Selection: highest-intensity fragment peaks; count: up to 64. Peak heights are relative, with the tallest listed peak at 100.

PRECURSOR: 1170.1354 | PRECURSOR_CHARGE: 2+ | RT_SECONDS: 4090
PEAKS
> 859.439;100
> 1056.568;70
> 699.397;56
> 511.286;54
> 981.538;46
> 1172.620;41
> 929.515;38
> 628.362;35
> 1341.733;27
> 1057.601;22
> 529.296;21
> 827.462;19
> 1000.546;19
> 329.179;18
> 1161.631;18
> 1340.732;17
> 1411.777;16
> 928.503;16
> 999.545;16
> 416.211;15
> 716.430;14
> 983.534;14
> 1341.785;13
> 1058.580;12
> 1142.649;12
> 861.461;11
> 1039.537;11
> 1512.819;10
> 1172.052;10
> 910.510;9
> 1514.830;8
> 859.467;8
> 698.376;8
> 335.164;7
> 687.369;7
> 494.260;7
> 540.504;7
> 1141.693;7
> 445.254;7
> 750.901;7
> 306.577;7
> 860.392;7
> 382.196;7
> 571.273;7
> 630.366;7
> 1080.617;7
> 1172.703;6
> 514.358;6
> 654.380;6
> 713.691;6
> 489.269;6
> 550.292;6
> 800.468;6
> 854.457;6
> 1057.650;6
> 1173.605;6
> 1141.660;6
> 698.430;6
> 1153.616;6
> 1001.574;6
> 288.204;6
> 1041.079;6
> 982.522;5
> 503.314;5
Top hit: (+57.02)-IASSIVAQTAGIPTLPWSGSGLR, moderate, 75%
Ion assignments:
y2	288.204
y5	489.269
y8	859.439
y13	1340.732
y14	1411.777
y15	1512.819
b3	329.179
b4	416.211
b5	529.296
b6	628.362
b7	699.397
b8	827.462
b9	928.503
b10	999.545
b11	1056.568
y11-NH3	1153.616
b5-H2O	511.286
b9-H2O	910.510
b10-H2O	981.538
b10-NH3	982.522
b11-NH3	1039.537
precursor-NH3++	1161.631
b10 iso1	1000.546
y13 iso1	1341.733

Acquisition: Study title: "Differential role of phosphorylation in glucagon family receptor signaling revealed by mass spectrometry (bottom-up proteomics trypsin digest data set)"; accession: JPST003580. The sample analysed here came from Homo sapiens. Sample conditions: strain: FreeStyle 293-F; material: cells; treatment: biotinylated GCGR agonist; dose: 1 µM; time: 10 min. Proteins were subjected to digestion with trypsin.